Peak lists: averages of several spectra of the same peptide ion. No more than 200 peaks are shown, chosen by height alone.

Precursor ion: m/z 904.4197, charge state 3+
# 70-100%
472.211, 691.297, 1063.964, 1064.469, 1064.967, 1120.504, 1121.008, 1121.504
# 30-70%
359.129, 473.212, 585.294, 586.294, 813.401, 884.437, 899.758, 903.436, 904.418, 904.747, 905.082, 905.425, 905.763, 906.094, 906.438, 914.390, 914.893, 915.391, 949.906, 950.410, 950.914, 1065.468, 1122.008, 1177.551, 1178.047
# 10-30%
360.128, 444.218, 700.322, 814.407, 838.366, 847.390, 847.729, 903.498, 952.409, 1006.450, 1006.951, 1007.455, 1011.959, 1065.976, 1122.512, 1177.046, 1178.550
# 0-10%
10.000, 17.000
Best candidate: GDWLIDIAPHYYDLSNFPSC(cam)EAK [90%]
Chemical formula: C124H175N29O38S | Matched intensity: 86% | Bonds covered: 9 of 22 | Order taken from the database: G1-W3, P9-S15, P18-K23
Identified fragments: b3 (359.129), b3 13C (360.128), a4 (444.218), b4 (472.211), b4 13C (473.212), b5 (585.294), b5 13C (586.294), y6 (691.297), b6 (700.322), b7 (813.401), b7 13C (814.407), y7 (838.366), b8 (884.437), prec^3+ (904.418), prec^3+ 13C (904.747), prec^3+ 13C2 (905.082), prec^3+ 13C3 (905.425), y15^2+ (914.390), y15^2+ 13C (914.893), y15^2+ 13C2 (915.391), y16^2+ (949.906), y16^2+ 13C (950.410), y16^2+ 13C2 (950.914), y8 (952.409), y17^2+ (1006.450), y17^2+ 13C (1006.951), y17^2+ 13C2 (1007.455), y18^2+ (1063.964), y18^2+ 13C (1064.469), y18^2+ 13C2 (1064.967), y18^2+ 13C3 (1065.468), y19^2+ (1120.504), y19^2+ 13C (1121.008), y19^2+ 13C2 (1121.504), y19^2+ 13C3 (1122.008), y20^2+ (1177.046), y20^2+ 13C (1177.551), y20^2+ 13C2 (1178.047), y20^2+ 13C3 (1178.550)

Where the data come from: In terms of species, the sample is from Zea mays. Dissociation method: CID.